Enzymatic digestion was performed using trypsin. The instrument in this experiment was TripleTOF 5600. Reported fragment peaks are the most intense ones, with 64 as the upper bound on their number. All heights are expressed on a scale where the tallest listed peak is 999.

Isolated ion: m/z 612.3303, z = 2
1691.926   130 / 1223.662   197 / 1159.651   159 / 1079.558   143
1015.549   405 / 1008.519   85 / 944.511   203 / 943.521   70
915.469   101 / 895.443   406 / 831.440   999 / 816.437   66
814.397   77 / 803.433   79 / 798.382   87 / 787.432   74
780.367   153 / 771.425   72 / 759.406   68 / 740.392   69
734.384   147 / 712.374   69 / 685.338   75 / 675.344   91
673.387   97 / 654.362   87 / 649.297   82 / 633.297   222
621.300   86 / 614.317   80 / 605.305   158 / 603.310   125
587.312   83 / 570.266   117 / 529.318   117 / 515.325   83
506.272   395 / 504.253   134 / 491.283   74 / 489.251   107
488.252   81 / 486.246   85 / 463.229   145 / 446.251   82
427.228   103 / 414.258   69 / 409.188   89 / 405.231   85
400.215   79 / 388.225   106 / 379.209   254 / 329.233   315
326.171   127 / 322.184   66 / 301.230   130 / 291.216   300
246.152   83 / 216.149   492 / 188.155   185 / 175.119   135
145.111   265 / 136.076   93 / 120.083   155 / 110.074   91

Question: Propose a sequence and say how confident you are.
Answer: [iTRAQ4plex]-AIPLDTM[Oxidation]FR 0.99

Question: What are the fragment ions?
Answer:
- Imm-F, 120.08
- cleaved tag, 145.11
- y1, 175.12
- b1, 216.15
- a2, 301.23
- y2, 322.18
- int PLD, 326.17
- b2, 329.23
- y4-CH4SO, 506.27
- y4, 570.27
- y5-CH4SO, 621.30
- y6-CH4SO, 734.38
- y6-H2O, 780.37
- y6, 798.38
- y7-CH4SO, 831.44
- y7, 895.44
- y8, 1008.52
- parent, 1223.66

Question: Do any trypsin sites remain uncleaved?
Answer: Count: 0.

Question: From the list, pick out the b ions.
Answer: b1 and b2.

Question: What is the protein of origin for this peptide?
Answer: Fructose-1,6-bisphosphate aldolase (DN052_12450, A0A2W1K0W2), residues 334 to 342.